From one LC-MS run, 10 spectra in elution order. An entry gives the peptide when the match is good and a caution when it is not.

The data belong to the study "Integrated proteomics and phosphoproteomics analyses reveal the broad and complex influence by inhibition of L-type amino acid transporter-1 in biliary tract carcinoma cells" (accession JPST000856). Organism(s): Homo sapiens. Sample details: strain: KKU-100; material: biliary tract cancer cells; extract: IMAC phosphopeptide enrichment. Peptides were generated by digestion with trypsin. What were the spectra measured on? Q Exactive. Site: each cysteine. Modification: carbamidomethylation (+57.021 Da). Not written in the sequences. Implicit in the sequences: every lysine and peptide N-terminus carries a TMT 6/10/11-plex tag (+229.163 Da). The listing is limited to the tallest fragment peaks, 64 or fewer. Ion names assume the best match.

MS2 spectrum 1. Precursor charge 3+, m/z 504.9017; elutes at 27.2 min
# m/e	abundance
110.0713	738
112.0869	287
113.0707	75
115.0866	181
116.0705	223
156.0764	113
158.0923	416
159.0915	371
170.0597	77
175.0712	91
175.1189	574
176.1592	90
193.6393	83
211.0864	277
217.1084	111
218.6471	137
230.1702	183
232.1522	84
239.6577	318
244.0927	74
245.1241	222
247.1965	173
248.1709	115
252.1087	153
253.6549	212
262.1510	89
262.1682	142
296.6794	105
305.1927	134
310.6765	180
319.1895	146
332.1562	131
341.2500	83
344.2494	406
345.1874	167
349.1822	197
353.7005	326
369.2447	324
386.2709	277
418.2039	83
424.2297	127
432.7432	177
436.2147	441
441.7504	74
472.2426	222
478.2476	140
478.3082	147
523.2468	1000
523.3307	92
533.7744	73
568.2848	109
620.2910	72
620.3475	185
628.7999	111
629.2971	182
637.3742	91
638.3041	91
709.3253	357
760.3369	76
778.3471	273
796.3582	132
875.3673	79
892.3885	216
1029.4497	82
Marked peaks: y1 at 175.12 | y2 at 262.15 | y3 at 349.18 | y4 at 436.21 | y5 at 523.25 | y6 at 709.33 | b1 at 386.27 | b1(2+) at 193.64 | b2 at 523.33 | b2(2+) at 262.17 | b3 at 637.37 | b3(2+) at 319.19 | y1-NH3 at 158.09 | y2-NH3 at 245.12 | y3-NH3 at 332.16 | y4-H2O at 418.20 | y7-H3PO4 at 778.35 | y8-H3PO4 at 892.39 | y9-H3PO4 at 1029.45 | b2-NH3(2+) at 253.65 | b3-NH3 at 620.35 | b3-NH3(2+) at 310.68 | b4-H3PO4(2+) at 353.70 | b7-H3PO4(2+) at 533.77 | parent-H3PO4(3+) at 472.24 | SS internal at 175.07 | HN internal at 252.11 | Imm-H at 110.07 | Imm-R-NH3 at 112.09 | Imm-W at 159.09 | intact tag at 230.17
Call: RHNS(ph)WSSSSR
ID confidence: 99%
Chemical formula: C56[13C]4H95N21[15N]O22P | Precursor neutral mass: 1511.683 Da | Order not shown by the fragments: none

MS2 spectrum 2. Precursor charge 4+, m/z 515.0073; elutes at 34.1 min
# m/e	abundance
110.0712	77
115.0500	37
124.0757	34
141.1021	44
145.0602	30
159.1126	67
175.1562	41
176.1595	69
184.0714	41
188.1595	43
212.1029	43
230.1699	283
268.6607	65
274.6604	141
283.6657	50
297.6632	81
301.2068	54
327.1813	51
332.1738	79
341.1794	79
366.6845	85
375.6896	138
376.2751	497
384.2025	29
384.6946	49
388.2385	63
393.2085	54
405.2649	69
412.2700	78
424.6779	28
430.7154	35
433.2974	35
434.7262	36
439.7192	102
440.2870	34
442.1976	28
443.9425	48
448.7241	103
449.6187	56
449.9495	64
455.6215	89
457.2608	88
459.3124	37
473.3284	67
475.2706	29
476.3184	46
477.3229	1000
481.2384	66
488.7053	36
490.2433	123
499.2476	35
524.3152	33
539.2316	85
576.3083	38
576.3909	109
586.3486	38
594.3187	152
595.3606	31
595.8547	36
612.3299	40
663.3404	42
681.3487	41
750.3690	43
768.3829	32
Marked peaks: y1 at 376.28 | y2 at 477.32 | y3 at 576.39 | b1 at 301.21 | b2 at 388.24 | b3 at 475.27 | b4 at 612.33 | y2-H2O at 459.31 | b3-H2O at 457.26 | b4-H2O at 594.32 | b4-H2O(2+) at 297.66 | b5-H3PO4 at 681.35 | b5-H3PO4(2+) at 341.18 | b6-H3PO4 at 768.38 | b6-H3PO4(2+) at 384.69 | b6-H2O(2+) at 424.68 | b7-H3PO4(2+) at 448.72 | b7-H2O(2+) at 488.71 | b8-H3PO4(2+) at 499.25 | b8-H2O(2+) at 539.23 | GG internal at 115.05 | GS internal at 145.06 | Imm-H at 110.07 | intact tag at 230.17
Call: ASSHS(ph)SQTQGGGSVTK
ID confidence: 70%
Other contenders: ASS(ph)HSSQTQGGGSVTK [20%]; ASSHSS(ph)QTQGGGSVTK [5%]
The site of the modification is ambiguous.
Precursor neutral mass: 2056.000 Da

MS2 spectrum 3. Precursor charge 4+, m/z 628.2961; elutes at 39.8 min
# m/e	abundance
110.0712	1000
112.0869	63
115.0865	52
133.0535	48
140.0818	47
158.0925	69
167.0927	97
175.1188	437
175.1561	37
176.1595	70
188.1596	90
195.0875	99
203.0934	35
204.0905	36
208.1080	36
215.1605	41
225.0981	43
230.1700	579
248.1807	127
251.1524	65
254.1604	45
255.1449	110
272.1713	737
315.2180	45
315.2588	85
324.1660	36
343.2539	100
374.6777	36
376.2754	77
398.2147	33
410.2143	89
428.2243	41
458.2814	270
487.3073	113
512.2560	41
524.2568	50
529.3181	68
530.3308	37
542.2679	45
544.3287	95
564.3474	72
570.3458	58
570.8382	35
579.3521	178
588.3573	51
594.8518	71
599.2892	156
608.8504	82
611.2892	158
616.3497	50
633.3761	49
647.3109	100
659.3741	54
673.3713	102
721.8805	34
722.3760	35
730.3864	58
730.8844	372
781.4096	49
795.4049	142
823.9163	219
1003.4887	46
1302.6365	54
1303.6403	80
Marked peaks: y1 at 175.12 | y2 at 272.17 | b1 at 343.25 | b2 at 458.28 | b3 at 529.32 | b4 at 616.35 | b5(2+) at 487.31 | b6(2+) at 544.33 | b7(2+) at 608.85 | b8(2+) at 673.37 | b9(2+) at 730.88 | b10(2+) at 795.40 | b11(2+) at 823.92 | y1-NH3 at 158.09 | y2-H2O at 254.16 | y2-NH3 at 255.14 | y4-H3PO4 at 428.22 | y5-H3PO4 at 542.27 | b9-H2O(2+) at 721.88 | b9-NH3(2+) at 722.38 | a1 at 315.26 | a4 at 588.36 | GH-CO internal at 167.09 | GH internal at 195.09 | HS internal at 225.10 | Imm-H at 110.07 | Imm-R-NH3 at 112.09 | intact tag at 230.17
Call: IDASKNEEDEGHSNSS(ph)PR
ID confidence: 90%
Other contenders: IDASKNEEDEGHSNS(ph)SPR [5%]
The site of the modification is ambiguous.
Chemical formula: C93[13C]8H163N28[15N]2O42P | Precursor neutral mass: 2509.155 Da | Order not shown by the fragments: H12-S16

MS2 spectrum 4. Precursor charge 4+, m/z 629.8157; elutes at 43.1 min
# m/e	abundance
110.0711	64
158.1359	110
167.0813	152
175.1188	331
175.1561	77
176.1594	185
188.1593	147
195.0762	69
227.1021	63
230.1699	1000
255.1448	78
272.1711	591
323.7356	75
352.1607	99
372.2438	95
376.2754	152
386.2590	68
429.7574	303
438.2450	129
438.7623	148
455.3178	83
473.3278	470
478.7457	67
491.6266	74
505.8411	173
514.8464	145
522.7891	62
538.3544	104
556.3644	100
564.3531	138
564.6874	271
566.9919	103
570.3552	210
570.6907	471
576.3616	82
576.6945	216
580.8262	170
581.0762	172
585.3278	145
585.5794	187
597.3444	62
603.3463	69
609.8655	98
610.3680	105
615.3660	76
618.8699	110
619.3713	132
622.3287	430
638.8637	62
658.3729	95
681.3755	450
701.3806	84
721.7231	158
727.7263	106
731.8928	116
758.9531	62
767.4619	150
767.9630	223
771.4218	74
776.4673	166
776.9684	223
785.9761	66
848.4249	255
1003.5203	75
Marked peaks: y1 at 175.12 | y2 at 272.17 | b4(2+) at 478.75 | y2-NH3 at 255.14 | y4-H3PO4 at 438.25 | y6-H3PO4 at 622.33 | y8-H3PO4 at 848.42 | y9-H3PO4(2+) at 603.35 | y10-H3PO4(2+) at 638.86 | y12-H3PO4(2+) at 731.89 | b3-H3PO4(2+) at 372.24 | b4-H3PO4(2+) at 429.76 | b6-H3PO4(2+) at 522.79 | GEAK internal at 615.37 | intact tag at 230.17
Call: S(ph)KSDGEAKPEPSPS(ph)PR
ID confidence: 50%
Other contenders: SKS(ph)DGEAKPEPSPS(ph)PR [40%]; S(ph)KSDGEAKPEPS(ph)PSPR [5%]
The site of the modification is ambiguous.
Precursor neutral mass: 2515.234 Da

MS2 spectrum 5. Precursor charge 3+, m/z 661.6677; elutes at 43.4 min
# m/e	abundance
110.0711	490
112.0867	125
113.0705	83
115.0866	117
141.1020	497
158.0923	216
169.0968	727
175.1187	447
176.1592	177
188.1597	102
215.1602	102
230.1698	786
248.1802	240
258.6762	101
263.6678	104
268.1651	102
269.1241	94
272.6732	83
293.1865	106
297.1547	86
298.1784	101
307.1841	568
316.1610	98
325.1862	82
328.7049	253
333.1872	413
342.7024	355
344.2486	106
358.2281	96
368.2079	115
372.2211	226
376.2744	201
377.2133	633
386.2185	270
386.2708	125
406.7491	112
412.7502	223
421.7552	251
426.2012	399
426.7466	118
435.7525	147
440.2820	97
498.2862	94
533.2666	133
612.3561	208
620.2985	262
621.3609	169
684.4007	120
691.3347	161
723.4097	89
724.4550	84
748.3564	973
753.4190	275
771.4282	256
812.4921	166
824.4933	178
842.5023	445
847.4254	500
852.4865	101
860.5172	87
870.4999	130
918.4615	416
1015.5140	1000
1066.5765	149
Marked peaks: y1 at 175.12 | y3 at 333.19 | y5 at 533.27 | y6 at 620.30 | y7 at 691.33 | y8 at 748.36 | y9 at 847.43 | y10 at 918.46 | y11 at 1015.51 | b1 at 386.27 | b3(2+) at 272.67 | y1-NH3 at 158.09 | y3-NH3 at 316.16 | b2-NH3 at 440.28 | b3-H2O(2+) at 263.67 | b4-H3PO4(2+) at 307.18 | b5-H3PO4 at 684.40 | b5-H3PO4(2+) at 342.70 | b6-H3PO4 at 771.43 | b6-H3PO4(2+) at 386.22 | b6-H2O(2+) at 426.20 | b7-H3PO4 at 870.50 | b7-H3PO4(2+) at 435.75 | PA-CO internal at 141.10 | PA internal at 169.10 | VPA internal at 268.17 | PAVG internal at 325.19 | Imm-R-NH3 at 112.09 | intact tag at 230.17
Call: RASS(ph)ASVPAVGASAEGTR
ID confidence: 70%
Other contenders: RAS(ph)SASVPAVGASAEGTR [30%]
The site of the modification is ambiguous.
Precursor neutral mass: 1981.981 Da

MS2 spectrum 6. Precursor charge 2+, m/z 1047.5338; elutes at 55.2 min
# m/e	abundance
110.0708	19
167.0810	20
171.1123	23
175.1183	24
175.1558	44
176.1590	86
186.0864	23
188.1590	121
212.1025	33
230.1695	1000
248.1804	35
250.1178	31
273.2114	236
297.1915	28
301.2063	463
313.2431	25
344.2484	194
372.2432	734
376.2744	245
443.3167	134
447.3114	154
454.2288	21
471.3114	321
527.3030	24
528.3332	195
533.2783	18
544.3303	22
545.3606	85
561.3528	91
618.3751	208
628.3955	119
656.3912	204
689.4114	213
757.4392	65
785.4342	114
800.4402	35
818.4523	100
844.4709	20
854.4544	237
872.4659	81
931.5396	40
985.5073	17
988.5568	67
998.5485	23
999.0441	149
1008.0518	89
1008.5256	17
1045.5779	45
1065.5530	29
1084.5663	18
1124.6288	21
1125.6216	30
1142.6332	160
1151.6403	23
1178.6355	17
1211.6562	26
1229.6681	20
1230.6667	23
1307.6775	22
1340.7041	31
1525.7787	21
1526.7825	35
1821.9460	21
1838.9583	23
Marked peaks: y1 at 376.27 | y2 at 447.31 | y3 at 561.35 | y4 at 618.38 | y5 at 689.41 | y6 at 818.45 | y7 at 931.54 | y8 at 988.56 | y9 at 1045.58 | y10 at 1142.63 | b1 at 301.21 | b2 at 372.24 | b3 at 471.31 | b4 at 528.33 | b5 at 656.39 | b6 at 785.43 | y3-NH3 at 544.33 | y6-H2O at 800.44 | y10-H2O at 1124.63 | y11-H3PO4 at 1211.66 | y12-H3PO4 at 1340.70 | y14-H3PO4 at 1525.78 | b7-H3PO4 at 854.45 | b9-H3PO4 at 1008.53 | b10-H3PO4 at 1065.55 | b11-H3PO4 at 1178.64 | b12-H3PO4 at 1307.68 | a1 at 273.21 | a2 at 344.25 | a3 at 443.32 | a5 at 628.40 | a6 at 757.44 | parent-H3PO4(2+) at 998.55 | AV internal at 171.11 | GQ internal at 186.09 | PGG internal at 212.10 | PGGLE internal at 454.23 | intact tag at 230.17 | y14-H3PO4 M+1 at 1526.78
Call: AAVGQES(ph)PGGLEAGNAK
ID confidence: 99%
Chemical formula: C80[13C]8H147N22[15N]2O32P | Precursor neutral mass: 2093.053 Da | Order not shown by the fragments: none

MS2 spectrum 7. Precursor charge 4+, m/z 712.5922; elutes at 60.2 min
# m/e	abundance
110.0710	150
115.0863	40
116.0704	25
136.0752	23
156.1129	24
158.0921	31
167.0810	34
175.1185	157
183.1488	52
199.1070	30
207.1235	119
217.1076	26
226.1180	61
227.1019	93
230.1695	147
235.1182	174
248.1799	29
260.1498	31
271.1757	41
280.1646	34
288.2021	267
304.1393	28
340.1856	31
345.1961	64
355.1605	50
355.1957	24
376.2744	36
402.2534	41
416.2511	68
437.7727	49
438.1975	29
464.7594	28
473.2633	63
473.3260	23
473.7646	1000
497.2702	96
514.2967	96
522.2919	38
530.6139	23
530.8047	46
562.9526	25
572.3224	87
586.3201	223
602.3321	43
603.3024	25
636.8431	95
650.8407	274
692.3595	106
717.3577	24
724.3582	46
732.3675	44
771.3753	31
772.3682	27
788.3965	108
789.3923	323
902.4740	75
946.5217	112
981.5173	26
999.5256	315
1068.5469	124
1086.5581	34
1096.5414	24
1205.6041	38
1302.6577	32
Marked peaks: y1 at 175.12 | y2 at 288.20 | y4 at 514.30 | y6 at 732.37 | y7 at 789.39 | y8 at 902.47 | y9 at 999.53 | b1 at 345.20 | b3(2+) at 416.25 | b4 at 946.52 | b4(2+) at 473.76 | b5(2+) at 522.29 | b6(2+) at 586.32 | b7(2+) at 650.84 | b8(2+) at 724.36 | y1-NH3 at 158.09 | y2-NH3 at 271.18 | y4-NH3 at 497.27 | y7-H2O at 771.38 | y7-NH3 at 772.37 | y9-H2O at 981.52 | y10-H3PO4 at 1068.55 | y11-H3PO4 at 1205.60 | y11-H3PO4(2+) at 603.30 | y12-H3PO4 at 1302.66 | b4-H2O(2+) at 464.76 | PE-CO internal at 199.11 | PH-CO internal at 207.12 | PQ internal at 226.12 | PE internal at 227.10 | PH internal at 235.12 | PEI internal at 340.19 | PQE internal at 355.16 | PLGS internal at 355.20 | KED internal at 602.33 | Imm-H at 110.07 | intact tag at 230.17
Call: DKEDPQEM(ox)PHS(ph)PLGSMPEIR
ID confidence: 99%
Chemical formula: C112[13C]8H194N29[15N]2O42PS2 | Precursor neutral mass: 2846.340 Da | Order not shown by the fragments: K2-E3, P9-S11, S15-M16, P17-E18

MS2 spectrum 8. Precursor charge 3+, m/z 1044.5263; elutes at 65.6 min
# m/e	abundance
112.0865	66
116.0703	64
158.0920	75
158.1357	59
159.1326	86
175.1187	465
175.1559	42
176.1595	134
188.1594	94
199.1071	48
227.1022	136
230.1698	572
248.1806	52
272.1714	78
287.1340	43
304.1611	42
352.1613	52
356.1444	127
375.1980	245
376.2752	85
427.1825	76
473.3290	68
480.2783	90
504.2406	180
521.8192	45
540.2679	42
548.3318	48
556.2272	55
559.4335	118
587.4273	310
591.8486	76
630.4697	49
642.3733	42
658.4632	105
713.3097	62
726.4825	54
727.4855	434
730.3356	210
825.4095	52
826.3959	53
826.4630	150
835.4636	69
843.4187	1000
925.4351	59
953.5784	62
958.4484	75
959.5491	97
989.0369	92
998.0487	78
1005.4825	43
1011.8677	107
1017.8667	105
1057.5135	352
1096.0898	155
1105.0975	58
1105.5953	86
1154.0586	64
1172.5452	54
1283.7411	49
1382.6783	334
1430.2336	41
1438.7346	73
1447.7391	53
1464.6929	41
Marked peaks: y1 at 175.12 | y2 at 304.16 | y3 at 375.20 | y4 at 504.24 | y6 at 730.34 | y7 at 843.42 | y8 at 958.45 | y9 at 1057.51 | y10 at 1172.55 | y12 at 1382.68 | y18(2+) at 1005.48 | y21(2+) at 1154.06 | b1 at 587.43 | b2 at 658.46 | y1-NH3 at 158.09 | y2-NH3 at 287.13 | y6-NH3 at 713.31 | y7-H2O at 825.41 | y7-NH3 at 826.40 | b3-H3PO4 at 727.49 | b5-H3PO4 at 953.58 | b7-H3PO4(2+) at 548.33 | b8-H3PO4(2+) at 591.85 | b9-H3PO4 at 1283.74 | b9-H3PO4(2+) at 642.37 | b12-H3PO4(2+) at 826.46 | b15-H3PO4(2+) at 989.04 | b17-H3PO4(2+) at 1096.09 | b23-H3PO4(2+) at 1430.23 | a1 at 559.43 | a2 at 630.47 | parent-H3PO4(3+) at 1011.87 | TP internal at 199.11 | PE internal at 227.10 | PEE internal at 356.14 | PEEA internal at 427.18 | PIDVD internal at 540.27 | PEEAE internal at 556.23 | Imm-R-NH3 at 112.09 | intact tag at 230.17
Call: KAS(ph)PEAASTPRDPIDVDLPEEAER
ID confidence: 99%
Chemical formula: C125[13C]8H218N33[15N]2O49P | Precursor neutral mass: 3130.557 Da | Order not shown by the fragments: P4-A6, A7-D12, P13-I14, P19-E20

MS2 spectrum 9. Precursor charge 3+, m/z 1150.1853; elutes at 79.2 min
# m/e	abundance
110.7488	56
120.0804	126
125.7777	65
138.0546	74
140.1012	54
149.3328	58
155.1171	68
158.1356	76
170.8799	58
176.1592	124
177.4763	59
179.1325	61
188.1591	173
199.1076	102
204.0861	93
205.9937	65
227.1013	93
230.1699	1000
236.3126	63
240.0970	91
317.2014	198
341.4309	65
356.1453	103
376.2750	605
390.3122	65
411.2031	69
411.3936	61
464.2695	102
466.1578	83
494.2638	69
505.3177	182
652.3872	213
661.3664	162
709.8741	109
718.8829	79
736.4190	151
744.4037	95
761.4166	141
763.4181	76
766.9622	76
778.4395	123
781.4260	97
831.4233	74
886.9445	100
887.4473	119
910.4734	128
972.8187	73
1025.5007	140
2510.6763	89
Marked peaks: y1 at 376.28 | y2 at 505.32 | y3 at 652.39 | y4 at 781.43 | y5 at 910.47 | y6 at 1025.50 | b1 at 317.20 | b2 at 464.27 | b5 at 778.44 | y4-H2O at 763.42 | b5-NH3 at 761.42 | PEE internal at 356.15 | Imm-F at 120.08 | intact tag at 230.17
Call: SFGTRPLSS(ph)GFS(ph)PEEAQQQDEEFEK
ID confidence: 45%
Other contenders: SFGTRPLS(ph)SGFS(ph)PEEAQQQDEEFEK [35%]; SFGTRPLS(ph)S(ph)GFSPEEAQQQDEEFEK [10%]
The site of the modification is ambiguous.
Precursor neutral mass: 3447.534 Da

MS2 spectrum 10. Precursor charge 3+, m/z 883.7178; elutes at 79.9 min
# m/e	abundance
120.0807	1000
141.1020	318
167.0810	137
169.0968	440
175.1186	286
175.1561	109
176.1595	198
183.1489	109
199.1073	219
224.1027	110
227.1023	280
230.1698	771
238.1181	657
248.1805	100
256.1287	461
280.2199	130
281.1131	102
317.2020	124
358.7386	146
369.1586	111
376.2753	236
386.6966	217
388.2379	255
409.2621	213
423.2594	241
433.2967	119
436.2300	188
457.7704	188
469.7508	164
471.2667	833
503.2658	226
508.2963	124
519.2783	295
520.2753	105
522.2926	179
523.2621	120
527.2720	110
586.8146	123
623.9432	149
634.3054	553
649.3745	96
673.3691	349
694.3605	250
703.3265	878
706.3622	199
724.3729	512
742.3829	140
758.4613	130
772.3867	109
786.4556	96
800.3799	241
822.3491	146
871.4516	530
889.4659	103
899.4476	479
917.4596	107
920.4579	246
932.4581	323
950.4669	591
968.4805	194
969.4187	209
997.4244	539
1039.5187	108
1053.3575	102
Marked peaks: y1 at 175.12 | y5 at 471.27 | y8 at 822.35 | b1 at 317.20 | b2 at 388.24 | b3 at 519.28 | b4 at 634.31 | b7 at 997.42 | y8-H3PO4 at 724.37 | y10-H3PO4 at 950.47 | b5-H3PO4 at 703.33 | b6-H3PO4 at 800.38 | b7-H3PO4 at 899.45 | PAS-H2O internal at 238.12 | PAS internal at 256.13 | Imm-F at 120.08 | intact tag at 230.17
Call: SAMDS(ph)PVPASMFAPEPSS(ph)PGAAR
ID confidence: 75%
Other contenders: SAMDS(ph)PVPASMFAPEPS(ph)SPGAAR [15%]; SAMDS(ph)PVPAS(ph)MFAPEPSSPGAAR [10%]
The site of the modification is ambiguous.
Precursor neutral mass: 2648.132 Da